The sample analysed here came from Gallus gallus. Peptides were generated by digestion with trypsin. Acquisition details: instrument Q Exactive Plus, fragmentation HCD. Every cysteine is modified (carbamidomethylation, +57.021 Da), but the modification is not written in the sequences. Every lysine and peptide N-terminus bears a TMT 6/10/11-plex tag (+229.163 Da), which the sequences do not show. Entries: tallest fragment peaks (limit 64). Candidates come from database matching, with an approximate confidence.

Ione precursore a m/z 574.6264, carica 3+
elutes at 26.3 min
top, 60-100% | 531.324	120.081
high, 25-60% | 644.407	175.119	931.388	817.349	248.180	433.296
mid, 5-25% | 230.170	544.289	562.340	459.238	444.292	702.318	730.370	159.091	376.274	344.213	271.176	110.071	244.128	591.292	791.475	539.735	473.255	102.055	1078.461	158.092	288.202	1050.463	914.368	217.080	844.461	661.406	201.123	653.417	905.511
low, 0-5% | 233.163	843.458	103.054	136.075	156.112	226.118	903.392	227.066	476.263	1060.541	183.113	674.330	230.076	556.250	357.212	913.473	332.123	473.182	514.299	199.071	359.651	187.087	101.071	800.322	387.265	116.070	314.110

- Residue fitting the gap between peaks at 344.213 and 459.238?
  Observed 115.025, residue mass 115.027, matched to aspartate (D).

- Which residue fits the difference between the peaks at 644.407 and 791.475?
  For a gap of 147.068, the match is phenylalanine (F), with residue mass 147.068.

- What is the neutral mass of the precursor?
  1720.857 Da, found by subtracting 1.00728 from the m/z and multiplying the difference by 3.

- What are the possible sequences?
  NDDQDNFISGVLR - 99%

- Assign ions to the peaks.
  y1 175.119; y2 288.202; y4 444.292; y5 531.324; y6 644.407; y7 791.475; y8 905.511; b1 344.213; b2 459.238; b4 702.318; b5 817.349; b6 931.388; b7 1078.461; y1-NH3 158.092; y2-NH3 271.176; y5-NH3 514.299; b3-H2O 556.250; b5-NH3 800.322; b6-NH3 914.368; a4 674.330; a6 903.392; a7 1050.463; internal IS-H2O 183.113; internal IS 201.123; internal SGV-H2O 226.118; internal DN 230.076; internal SGV 244.128; internal ISGV 357.212; imm. Q 101.071; imm. F 120.081; intact tag 230.170
Further peaks fit a co-eluting peptide: NEAWLSEVEGK, charge 3, m/z 573.98; its peaks: y1 376.274; y2 433.296; b2 473.255; b3 544.289; y3 562.340; y4 661.406; b4 730.370; b5 843.458